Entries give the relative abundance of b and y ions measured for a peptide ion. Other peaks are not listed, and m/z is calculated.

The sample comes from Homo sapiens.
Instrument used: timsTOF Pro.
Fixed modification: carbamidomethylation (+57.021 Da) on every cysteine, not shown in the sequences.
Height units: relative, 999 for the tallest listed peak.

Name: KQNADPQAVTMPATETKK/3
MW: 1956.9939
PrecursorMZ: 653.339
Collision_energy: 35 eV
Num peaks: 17
275.2078 460 y2
427.2118 976 b8^2+
442.2408 437 b4
476.7460 905 b9^2+
505.2980 445 y4
527.2698 999 b10^2+
557.2678 819 b5
606.3457 570 y5
652.8476 905 y12^2+
677.3828 570 y6
774.4356 578 y7
782.3792 749 b7
853.4163 156 b8
905.4761 437 y8
1006.5237 398 y9
1105.5922 250 y10
1176.6293 343 y11

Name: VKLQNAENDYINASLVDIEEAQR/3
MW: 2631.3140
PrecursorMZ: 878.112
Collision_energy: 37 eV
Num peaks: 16
374.2146 841 y3
503.2572 653 y4
632.2998 643 y5
654.3933 504 b6
737.3702 574 b13^2+
780.8863 613 b14^2+
837.4283 999 b15^2+
860.4108 554 y7
886.9625 673 b16^2+
897.4789 415 b8
944.4760 544 b17^2+
959.4792 702 y8
1072.5634 752 y9
1159.5953 583 y10
1165.5791 89 b21^2+
1230.6324 583 y11

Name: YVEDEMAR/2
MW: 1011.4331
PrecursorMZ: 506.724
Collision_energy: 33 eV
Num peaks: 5
377.1966 969 y3
506.2391 799 y4
621.2661 849 y5
750.3087 829 y6
849.3771 999 y7

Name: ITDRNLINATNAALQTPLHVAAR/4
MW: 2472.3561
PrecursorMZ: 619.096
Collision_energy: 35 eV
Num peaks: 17
333.7059 307 y6^2+
416.2616 384 y4
486.2671 461 b4
506.2827 900 b9^2+
553.3205 626 y5
588.8460 823 y11^2+
600.3100 812 b5
624.3646 933 y12^2+
666.4045 900 y6
713.3940 439 b6
763.4573 867 y7
826.4781 999 b7
864.5050 911 y8
940.5211 373 b8
992.5636 736 y9
1176.6848 944 y11
1226.6488 373 b11

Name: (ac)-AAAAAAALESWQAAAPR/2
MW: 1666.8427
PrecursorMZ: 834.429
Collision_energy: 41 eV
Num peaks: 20
256.1292 373 b3
327.1663 253 b4
343.2088 338 y3
398.2034 361 b5
414.2459 447 y4
469.2405 999 b6
485.2831 307 y5
540.2776 816 b7
613.3416 424 y6
653.3617 470 b8
782.4043 167 b9
799.4210 202 y7
869.4363 249 b10
886.4530 385 y8
1015.4955 397 y9
1128.5796 428 y10
1199.6167 342 y11
1254.6113 140 b13
1270.6538 431 y12
1341.6909 183 y13

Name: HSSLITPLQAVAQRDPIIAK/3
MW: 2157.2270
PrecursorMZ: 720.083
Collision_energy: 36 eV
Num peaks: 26
320.1767 605 b6^2+
425.2143 863 b4
489.2744 598 b9^2+
524.7929 620 b10^2+
538.2984 265 b5
541.3708 779 y5
609.8457 379 b12^2+
639.3461 379 b6
760.4514 734 y14^2+
809.4390 651 b15^2+
810.9752 999 y15^2+
812.4988 492 y7
849.4828 340 b8
857.9654 741 b16^2+
867.5173 818 y16^2+
914.5074 605 b17^2+
924.0593 674 y17^2+
940.5574 424 y8
967.5753 802 y18^2+
971.0494 961 b18^2+
977.5414 454 b9
1006.5680 538 b19^2+
1011.0913 848 y19^2+
1011.5945 522 y9
1048.5786 182 b10
1181.7001 363 y11

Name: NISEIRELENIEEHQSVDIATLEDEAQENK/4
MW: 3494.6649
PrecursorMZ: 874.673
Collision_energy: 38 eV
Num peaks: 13
518.2569 462 y4
588.7726 858 y10^2+
718.3366 556 y6
833.3635 490 y7
962.4061 349 y8
1068.5138 556 b18^2+
1075.4902 999 y9
1084.5634 85 b9
1125.0559 726 b19^2+
1160.5745 763 b20^2+
1176.5378 782 y10
1211.0983 754 b21^2+
1332.1616 85 b23^2+

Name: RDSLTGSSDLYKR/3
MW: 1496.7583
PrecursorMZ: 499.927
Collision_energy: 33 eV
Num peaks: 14
303.2139 401 y2
359.1674 572 b3
359.1799 434 b7^2+
466.2773 381 y3
573.2991 999 b5
579.3613 513 y4
630.3206 605 b6
694.3882 368 y5
717.3526 598 b7
781.4203 624 y6
804.3846 158 b8
919.4116 302 b9
925.4738 342 y8
1026.5215 184 y9

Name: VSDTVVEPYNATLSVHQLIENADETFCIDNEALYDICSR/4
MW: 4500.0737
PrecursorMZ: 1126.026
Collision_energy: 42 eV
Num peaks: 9
302.1347 648 b3
403.1823 329 b4
502.2508 801 b5
601.3192 351 b6
730.3618 351 b7
977.4995 609 b18^2+
1126.5198 999 y9
1276.6056 252 b12
1331.0940 55 y22^2+

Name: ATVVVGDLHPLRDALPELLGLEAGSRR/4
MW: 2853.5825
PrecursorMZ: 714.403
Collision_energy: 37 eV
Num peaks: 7
479.7751 757 y9^2+
536.3171 409 y10^2+
649.3647 999 y12^2+
705.9068 431 y13^2+
845.4588 159 y8
1242.6877 401 y23^2+
1297.7223 522 y12

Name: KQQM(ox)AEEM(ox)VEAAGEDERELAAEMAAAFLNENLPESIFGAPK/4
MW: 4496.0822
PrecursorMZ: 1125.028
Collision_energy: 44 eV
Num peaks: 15
244.1656 510 y2
372.2242 532 y4
519.2925 73 y5
632.3766 525 y6
708.3619 591 y13^2+
764.9039 999 y14^2+
945.5040 357 y9
1058.5880 284 y10
1172.6310 321 y11
1301.6736 583 y12
1305.0619 270 b23^2+
1376.0990 423 b25^2+
1411.6176 496 b26^2+
1415.7166 314 y13
1564.6617 66 b14

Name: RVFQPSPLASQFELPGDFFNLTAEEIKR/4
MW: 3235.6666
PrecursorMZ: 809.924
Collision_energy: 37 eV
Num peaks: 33
303.2139 361 y2
358.1979 534 b6^2+
406.7243 481 b7^2+
463.2664 497 b8^2+
480.2797 685 y8^2+
498.7849 727 b9^2+
531.3038 706 b4
537.3011 738 y9^2+
542.3009 450 b10^2+
606.3302 628 b11^2+
628.3566 345 b5
715.3886 330 b6
745.4203 711 y6
770.3937 617 y13^2+
800.9277 366 b14^2+
818.9201 889 y14^2+
846.4680 314 y7
875.4622 298 y15^2+
925.5254 434 b8
939.9835 999 y16^2+
959.5520 173 y8
996.5625 314 b9
1013.5176 612 y17^2+
1073.5950 115 y9
1077.5470 492 y18^2+
1082.5468 277 b19^2+
1083.5946 387 b10
1139.5682 188 b20^2+
1156.5815 330 y20^2+
1211.6531 356 b11
1220.6633 125 y10
1367.7318 230 y11
1636.8330 382 y14